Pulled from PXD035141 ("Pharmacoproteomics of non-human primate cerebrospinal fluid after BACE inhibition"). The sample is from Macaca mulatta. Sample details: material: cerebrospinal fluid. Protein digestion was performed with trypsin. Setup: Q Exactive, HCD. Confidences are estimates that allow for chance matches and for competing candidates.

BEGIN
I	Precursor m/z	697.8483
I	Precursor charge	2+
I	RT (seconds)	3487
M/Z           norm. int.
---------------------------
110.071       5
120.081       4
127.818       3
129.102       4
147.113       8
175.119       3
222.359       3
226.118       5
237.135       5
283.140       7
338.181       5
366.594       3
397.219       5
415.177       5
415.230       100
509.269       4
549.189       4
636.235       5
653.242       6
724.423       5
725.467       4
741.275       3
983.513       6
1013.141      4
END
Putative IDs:
- EGPQGDSPLVPGNK | 90%
PTMs: none
Formula: C59H95N17O22
Calculated mass: 1393.6838 Da
Error: -1.2 ppm
Cleavages seen: 4 of 13
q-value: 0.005
Precursor neutral mass: 1393.682 Da
Peak assignments:
129.10: y1-H2O
147.11: y1
226.12: internal PQ
283.14: internal GPQ
397.22: y4-H2O
415.23: y4
653.24: b7-H2O
724.42: y7
983.51: y10